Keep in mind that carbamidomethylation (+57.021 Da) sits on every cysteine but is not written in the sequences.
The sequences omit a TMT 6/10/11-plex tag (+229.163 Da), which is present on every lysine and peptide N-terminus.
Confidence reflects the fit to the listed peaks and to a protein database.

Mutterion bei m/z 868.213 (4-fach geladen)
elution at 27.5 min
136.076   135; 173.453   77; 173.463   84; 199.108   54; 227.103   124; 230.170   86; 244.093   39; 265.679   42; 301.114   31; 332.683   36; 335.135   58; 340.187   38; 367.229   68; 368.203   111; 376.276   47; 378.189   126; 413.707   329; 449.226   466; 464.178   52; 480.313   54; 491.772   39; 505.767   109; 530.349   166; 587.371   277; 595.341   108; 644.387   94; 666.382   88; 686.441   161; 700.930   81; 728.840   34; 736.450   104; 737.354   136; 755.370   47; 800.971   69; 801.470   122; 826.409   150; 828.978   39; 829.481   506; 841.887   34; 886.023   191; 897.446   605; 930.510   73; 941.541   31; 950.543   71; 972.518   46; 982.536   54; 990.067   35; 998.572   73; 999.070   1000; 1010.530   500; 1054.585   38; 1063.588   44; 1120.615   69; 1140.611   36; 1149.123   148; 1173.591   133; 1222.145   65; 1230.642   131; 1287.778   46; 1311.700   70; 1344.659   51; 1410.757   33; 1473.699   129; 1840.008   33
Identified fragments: 376.276 is y1, 530.349 is y3, 265.679 is y3^2+, 587.371 is y4, 686.441 is y5, 801.470 is y6, 930.510 is y7, 1287.778 is y8, 644.387 is y8^2+, 700.930 is y9^2+, 736.450 is y10^2+, 800.971 is y11^2+, 829.481 is y12^2+, 886.023 is y13^2+, 950.543 is y14^2+, 999.070 is y15^2+, 666.382 is y15^3+, 1063.588 is y16^2+, 1120.615 is y17^2+, 1149.123 is y18^2+, 367.229 is b1, 480.313 is b2, 595.341 is b3, 755.370 is b4, 378.189 is b4^2+, 826.409 is b5, 413.707 is b5^2+, 897.446 is b6, 449.226 is b6^2+, 1010.530 is b7, 505.767 is b7^2+, 1173.591 is b8, 1344.659 is b10, 1473.699 is b11, 737.354 is b11^2+, 941.541 is y14-H2O^2+, 990.067 is y15-H2O^2+, 1054.585 is y16-H2O^2+, 1140.611 is y18-NH3^2+, 1222.145 is y19-NH3^2+, 728.840 is b11-NH3^2+, 841.887 is b13-NH3^2+, 982.536 is a7, 199.108 is internal-EP-CO, 227.103 is internal-EP, 244.093 is internal-NE, 301.114 is internal-GNE, 335.135 is internal-YGN, 340.187 is internal-PEI, 464.178 is internal-YGNE, 136.076 is immonium Y, 230.170 is intact tag
Interpretation: HIDCAAIYGNEPEIGEALKEDVGPGK, very strong, 99%
PTMs: only the fixed ones | Formula: C144[13C]12H248N35[15N]3O48S | Calculated monoisotopic mass: 3468.8168 Da | Cleavages seen: 24 of 25 | Protein match: Aldo-keto reductase family 1 member A1 (AKR1A1, P14550) | Residues: 43-68 | Taxon: Homo sapiens

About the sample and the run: Species: Homo sapiens. Sample conditions: material: sperm from semen; clinical group: normal. The digesting enzyme was trypsin. Instrument: Orbitrap Fusion, HCD.